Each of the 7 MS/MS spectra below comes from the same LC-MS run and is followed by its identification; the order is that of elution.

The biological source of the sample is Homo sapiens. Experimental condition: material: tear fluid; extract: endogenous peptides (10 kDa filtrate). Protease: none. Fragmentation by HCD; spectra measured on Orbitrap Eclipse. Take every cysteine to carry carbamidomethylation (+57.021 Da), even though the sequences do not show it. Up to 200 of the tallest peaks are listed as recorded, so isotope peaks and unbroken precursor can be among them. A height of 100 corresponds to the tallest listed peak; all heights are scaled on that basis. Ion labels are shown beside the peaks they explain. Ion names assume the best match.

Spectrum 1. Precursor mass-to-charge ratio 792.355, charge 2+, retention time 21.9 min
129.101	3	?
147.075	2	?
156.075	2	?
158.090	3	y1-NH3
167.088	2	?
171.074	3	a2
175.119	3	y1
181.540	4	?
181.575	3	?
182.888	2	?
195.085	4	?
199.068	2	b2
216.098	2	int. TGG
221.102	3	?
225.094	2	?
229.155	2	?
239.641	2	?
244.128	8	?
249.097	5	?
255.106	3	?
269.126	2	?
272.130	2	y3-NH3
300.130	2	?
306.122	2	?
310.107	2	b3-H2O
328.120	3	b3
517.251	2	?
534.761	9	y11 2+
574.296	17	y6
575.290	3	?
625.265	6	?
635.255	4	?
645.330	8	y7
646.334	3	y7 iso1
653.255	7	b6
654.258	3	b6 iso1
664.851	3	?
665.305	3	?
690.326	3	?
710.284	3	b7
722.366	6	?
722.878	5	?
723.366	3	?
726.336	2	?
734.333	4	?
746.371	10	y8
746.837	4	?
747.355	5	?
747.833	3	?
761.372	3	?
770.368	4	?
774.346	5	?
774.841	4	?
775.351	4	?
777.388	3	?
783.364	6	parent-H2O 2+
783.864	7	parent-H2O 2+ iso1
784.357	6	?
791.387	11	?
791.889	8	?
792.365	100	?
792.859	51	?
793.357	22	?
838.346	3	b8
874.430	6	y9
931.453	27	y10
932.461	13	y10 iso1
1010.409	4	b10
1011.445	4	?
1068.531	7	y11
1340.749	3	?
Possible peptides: {"(pyro)-QSESTHGQTAPSTGGR": "confident, 99%"}

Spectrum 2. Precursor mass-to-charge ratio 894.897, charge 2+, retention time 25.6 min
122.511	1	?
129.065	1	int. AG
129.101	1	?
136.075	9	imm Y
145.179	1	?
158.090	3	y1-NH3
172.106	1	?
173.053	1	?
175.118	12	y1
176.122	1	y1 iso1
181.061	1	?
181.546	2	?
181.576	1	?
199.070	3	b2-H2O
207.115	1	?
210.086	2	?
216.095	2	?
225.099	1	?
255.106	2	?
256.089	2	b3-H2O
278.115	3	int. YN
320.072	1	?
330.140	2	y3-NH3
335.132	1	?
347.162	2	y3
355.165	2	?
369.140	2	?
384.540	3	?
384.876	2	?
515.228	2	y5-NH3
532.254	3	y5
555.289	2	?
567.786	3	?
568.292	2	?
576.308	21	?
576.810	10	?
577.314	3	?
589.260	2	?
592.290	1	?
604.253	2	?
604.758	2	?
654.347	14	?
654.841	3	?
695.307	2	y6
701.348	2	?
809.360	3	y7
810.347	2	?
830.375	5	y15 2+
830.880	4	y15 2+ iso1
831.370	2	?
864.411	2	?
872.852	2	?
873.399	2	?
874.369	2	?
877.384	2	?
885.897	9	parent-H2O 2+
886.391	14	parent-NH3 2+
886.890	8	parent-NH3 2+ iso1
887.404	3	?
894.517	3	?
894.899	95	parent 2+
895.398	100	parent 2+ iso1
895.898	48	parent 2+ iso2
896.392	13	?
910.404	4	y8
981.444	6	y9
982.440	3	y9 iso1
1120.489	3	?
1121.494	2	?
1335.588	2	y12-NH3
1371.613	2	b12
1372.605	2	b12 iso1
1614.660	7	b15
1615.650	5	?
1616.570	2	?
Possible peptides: {"ESGYNTRATNYNAGDR": "confident, 99%"}

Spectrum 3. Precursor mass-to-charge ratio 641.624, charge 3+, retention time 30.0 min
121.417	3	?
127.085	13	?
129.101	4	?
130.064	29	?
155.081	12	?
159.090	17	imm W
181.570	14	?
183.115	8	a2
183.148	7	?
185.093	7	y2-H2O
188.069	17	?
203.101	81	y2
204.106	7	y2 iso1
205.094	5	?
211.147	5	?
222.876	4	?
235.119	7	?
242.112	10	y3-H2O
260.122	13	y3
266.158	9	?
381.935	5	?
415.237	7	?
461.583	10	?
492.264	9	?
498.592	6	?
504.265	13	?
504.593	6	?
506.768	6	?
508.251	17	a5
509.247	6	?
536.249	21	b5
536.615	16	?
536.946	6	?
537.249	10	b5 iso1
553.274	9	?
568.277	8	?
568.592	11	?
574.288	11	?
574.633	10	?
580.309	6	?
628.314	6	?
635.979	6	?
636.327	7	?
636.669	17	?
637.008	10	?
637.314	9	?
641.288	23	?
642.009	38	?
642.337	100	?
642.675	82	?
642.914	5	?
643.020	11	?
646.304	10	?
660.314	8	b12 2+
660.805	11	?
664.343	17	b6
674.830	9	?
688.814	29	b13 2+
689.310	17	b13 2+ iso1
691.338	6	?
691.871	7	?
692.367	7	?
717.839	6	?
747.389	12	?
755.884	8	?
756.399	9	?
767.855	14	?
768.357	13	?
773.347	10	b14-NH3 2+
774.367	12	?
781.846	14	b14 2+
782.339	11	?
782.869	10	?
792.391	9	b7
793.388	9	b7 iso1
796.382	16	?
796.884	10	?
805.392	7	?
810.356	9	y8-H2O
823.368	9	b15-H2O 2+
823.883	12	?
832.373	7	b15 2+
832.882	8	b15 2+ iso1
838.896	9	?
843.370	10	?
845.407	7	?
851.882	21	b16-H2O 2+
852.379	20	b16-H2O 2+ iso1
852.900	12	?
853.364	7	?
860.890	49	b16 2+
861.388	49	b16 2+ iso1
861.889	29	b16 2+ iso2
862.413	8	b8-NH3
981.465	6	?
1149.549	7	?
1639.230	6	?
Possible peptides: {"(pyro)-QVSTHKQSESSHGWTGPS": "fairly confident, 90%"}

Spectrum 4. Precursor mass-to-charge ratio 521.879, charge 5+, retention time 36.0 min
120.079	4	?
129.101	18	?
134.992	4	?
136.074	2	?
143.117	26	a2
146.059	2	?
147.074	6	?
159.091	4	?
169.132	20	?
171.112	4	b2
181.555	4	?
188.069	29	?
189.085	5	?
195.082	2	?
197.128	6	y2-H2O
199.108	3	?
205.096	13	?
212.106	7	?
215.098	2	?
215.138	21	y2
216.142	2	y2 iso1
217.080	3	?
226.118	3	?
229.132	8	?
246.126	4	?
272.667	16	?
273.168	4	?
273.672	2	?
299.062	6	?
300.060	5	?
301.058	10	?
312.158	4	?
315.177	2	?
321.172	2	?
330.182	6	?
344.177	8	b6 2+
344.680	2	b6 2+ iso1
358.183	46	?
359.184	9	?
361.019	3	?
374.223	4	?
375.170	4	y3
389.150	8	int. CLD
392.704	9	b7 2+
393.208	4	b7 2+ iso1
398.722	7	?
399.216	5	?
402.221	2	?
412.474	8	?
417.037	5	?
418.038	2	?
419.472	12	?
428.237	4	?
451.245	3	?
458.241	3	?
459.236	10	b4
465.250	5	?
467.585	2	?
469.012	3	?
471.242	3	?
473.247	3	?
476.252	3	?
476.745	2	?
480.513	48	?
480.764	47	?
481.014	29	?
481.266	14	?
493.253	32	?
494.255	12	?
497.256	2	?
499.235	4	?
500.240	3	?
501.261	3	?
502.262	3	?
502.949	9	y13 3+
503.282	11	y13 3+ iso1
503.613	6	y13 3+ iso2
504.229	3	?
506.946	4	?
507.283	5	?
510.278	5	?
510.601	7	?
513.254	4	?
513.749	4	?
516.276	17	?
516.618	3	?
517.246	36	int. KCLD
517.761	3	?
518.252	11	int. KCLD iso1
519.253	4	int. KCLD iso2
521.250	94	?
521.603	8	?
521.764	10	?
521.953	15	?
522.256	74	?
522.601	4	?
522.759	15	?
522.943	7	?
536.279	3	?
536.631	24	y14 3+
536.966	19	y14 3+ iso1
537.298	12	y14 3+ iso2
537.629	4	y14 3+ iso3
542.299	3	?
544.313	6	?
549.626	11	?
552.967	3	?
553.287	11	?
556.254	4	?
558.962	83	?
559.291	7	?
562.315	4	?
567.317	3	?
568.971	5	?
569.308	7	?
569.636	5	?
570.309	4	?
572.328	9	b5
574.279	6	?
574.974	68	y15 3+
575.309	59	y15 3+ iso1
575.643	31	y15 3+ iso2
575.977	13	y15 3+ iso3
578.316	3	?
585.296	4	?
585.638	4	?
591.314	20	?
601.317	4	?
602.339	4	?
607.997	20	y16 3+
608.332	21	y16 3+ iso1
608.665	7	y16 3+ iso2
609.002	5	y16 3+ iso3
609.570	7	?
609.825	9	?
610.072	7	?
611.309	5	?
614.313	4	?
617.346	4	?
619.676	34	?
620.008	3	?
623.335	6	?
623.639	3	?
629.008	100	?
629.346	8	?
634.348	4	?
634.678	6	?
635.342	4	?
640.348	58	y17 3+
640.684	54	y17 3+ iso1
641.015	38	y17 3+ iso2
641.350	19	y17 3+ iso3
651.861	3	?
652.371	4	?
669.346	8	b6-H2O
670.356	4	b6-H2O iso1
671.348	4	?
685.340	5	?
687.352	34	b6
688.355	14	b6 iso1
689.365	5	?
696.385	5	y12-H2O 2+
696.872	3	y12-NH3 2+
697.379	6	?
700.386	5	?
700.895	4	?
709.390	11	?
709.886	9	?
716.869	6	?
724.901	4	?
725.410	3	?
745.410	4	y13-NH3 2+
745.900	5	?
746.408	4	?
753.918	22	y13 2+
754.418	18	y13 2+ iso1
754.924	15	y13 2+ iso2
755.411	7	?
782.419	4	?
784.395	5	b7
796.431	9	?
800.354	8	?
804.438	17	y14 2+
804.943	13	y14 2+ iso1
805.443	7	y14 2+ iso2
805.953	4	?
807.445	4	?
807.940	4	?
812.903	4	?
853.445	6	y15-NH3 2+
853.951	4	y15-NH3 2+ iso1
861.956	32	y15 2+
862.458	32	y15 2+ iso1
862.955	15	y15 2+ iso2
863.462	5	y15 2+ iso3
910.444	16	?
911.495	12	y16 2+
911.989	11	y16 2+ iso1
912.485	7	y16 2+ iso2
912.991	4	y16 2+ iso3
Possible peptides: {"GIKCLDPVDTPNPTRRKPGKCPV": "fairly confident, 90%"}

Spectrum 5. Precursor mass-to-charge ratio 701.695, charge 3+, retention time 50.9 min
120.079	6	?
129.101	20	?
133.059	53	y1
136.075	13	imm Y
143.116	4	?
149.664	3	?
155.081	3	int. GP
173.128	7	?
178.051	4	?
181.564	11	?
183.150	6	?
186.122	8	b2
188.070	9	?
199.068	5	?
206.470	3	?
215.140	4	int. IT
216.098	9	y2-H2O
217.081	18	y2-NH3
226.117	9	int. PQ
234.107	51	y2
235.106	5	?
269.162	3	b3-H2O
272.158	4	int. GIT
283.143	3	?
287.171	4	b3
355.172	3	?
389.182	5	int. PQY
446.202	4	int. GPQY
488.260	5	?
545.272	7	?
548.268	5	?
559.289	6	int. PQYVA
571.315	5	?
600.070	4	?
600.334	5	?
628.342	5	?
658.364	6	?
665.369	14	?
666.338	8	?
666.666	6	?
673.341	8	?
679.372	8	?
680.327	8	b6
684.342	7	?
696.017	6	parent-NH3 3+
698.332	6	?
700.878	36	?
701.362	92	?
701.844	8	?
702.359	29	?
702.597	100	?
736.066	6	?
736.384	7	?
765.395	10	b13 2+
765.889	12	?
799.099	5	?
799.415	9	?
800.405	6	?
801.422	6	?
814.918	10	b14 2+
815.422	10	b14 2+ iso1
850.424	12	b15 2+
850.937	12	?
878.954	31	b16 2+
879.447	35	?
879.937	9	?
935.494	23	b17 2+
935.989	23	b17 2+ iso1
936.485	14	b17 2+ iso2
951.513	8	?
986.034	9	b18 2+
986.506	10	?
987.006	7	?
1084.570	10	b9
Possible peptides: {"GKTTYEKYLGPQYVAGITN": "confident, 99%"}

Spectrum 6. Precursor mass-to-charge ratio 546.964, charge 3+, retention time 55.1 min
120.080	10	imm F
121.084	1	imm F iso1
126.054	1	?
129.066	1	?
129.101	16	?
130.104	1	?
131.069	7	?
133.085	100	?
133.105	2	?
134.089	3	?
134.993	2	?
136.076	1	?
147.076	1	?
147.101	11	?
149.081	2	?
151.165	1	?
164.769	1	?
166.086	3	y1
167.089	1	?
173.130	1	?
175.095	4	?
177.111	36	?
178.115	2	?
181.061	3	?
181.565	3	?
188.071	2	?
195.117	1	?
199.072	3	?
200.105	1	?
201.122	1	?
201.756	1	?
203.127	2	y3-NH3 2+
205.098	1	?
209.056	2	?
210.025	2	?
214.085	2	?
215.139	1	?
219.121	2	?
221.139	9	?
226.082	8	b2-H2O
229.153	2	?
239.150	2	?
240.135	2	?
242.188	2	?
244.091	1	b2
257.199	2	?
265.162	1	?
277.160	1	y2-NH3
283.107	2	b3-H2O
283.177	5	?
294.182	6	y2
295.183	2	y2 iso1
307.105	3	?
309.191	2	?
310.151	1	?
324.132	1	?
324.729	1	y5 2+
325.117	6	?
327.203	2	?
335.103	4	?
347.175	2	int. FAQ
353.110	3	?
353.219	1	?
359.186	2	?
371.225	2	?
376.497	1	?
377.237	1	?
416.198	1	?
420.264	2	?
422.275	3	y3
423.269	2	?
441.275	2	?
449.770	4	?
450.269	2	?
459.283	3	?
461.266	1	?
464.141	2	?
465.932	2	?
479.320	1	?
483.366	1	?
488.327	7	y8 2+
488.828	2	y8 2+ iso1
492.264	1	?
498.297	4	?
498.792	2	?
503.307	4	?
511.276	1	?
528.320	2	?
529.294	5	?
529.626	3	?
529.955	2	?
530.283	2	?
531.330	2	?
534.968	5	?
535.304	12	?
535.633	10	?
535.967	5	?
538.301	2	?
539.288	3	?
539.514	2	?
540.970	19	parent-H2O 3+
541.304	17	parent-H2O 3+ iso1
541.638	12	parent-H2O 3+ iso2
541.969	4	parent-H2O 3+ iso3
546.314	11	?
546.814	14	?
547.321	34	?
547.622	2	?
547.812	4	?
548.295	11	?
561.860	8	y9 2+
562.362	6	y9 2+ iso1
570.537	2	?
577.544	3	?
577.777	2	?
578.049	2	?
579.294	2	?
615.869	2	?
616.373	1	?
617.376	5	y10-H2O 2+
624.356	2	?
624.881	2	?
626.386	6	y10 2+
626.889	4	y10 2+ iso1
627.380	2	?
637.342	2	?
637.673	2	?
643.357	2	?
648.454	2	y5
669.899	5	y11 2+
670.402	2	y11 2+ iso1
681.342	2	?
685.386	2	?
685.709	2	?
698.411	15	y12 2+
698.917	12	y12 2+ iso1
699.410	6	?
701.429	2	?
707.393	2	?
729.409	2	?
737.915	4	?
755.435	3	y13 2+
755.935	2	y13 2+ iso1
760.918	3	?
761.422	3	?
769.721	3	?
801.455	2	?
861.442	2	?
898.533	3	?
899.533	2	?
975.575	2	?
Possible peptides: {"ENGSEFAQKLLKKF": "confident, 99%"}

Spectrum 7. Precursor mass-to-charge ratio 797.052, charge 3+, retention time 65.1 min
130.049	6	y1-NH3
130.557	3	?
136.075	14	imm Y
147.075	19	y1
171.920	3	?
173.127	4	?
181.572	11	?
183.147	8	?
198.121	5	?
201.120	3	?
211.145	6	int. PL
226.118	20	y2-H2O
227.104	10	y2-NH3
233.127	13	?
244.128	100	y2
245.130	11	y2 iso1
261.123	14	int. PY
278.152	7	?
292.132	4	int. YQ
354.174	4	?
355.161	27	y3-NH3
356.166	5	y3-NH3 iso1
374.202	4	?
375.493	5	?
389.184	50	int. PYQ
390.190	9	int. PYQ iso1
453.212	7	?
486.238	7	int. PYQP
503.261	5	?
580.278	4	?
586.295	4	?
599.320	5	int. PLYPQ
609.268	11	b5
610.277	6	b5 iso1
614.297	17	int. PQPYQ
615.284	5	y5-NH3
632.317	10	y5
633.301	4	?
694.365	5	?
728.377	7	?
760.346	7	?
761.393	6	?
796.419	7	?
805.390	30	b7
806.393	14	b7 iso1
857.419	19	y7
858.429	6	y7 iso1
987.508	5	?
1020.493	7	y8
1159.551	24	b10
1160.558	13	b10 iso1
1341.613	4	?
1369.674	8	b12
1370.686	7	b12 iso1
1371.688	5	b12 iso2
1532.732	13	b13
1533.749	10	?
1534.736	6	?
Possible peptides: {"YGPYQPVPEQPLYPQPYQPQ": "fairly confident, 90%"}